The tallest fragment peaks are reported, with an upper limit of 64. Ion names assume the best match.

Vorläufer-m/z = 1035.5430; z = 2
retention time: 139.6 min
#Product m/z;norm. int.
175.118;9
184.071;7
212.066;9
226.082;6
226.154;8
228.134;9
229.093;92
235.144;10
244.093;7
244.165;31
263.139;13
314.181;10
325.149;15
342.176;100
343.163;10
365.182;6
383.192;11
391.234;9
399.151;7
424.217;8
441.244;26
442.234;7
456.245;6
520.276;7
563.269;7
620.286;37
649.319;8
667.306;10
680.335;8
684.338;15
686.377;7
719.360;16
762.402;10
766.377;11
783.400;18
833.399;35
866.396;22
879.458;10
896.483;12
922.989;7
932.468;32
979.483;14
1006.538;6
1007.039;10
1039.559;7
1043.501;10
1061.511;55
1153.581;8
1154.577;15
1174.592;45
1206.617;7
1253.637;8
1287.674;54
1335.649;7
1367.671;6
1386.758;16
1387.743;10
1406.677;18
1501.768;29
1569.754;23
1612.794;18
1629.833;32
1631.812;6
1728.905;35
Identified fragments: [(563.27, "y5"), (620.29, "y6"), (719.36, "y7"), (833.40, "y8"), (932.47, "y9"), (1061.51, "y10"), (1174.59, "y11"), (1287.67, "y12"), (1386.76, "y13"), (1501.77, "y14"), (1629.83, "y15"), (1728.91, "y16"), (229.09, "b2"), (342.18, "b3"), (441.24, "b4"), (684.34, "b6"), (783.40, "b7"), (896.48, "b8"), (1043.50, "y10-H2O"), (1612.79, "y15-NH3"), (212.07, "b2-NH3"), (325.15, "b3-NH3"), (424.22, "b4-NH3"), (667.31, "b6-NH3"), (766.38, "b7-NH3"), (879.46, "b8-NH3"), (314.18, "a3"), (228.13, "int. NI"), (244.09, "int. QD"), (343.16, "int. VQD"), (456.25, "int. IVQD")]
Interpretation: NNIVQDVLIEVNVGGEETK
Match probability: 0.99
Molecular formula: C88H148N24O33 | Theoretical neutral mass: 2069.0641 Da | Precursor mass error: +3.6 ppm | Matched intensity: 70% | Cleavages seen: 13 of 18 | Source protein: Pyridoxal phosphate homeostasis protein (aq_274, O66631) | Location: 115-133 | Precursor neutral mass: 2069.071 Da | Residues whose order the peaks leave open: G15-K19
Apparently also in the isolation window: EGITVYAENLIGESGDFVR [z=2] - y1 175.12, y6 680.34, y8 866.40, y9 979.48, y11 1206.62, y12 1335.65, y14 1569.75

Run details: The sample material stems from Aquifex aeolicus. Experimental condition: strain: VF5; material: cells; medium: SME mineral medium with thiosulfate under H2/CO2; time: late exponential phase; extract: total protein extract (5% SDS), S-Trap digestion. The digestion used trypsin. MS instrument: Q Exactive | fragmentation: HCD.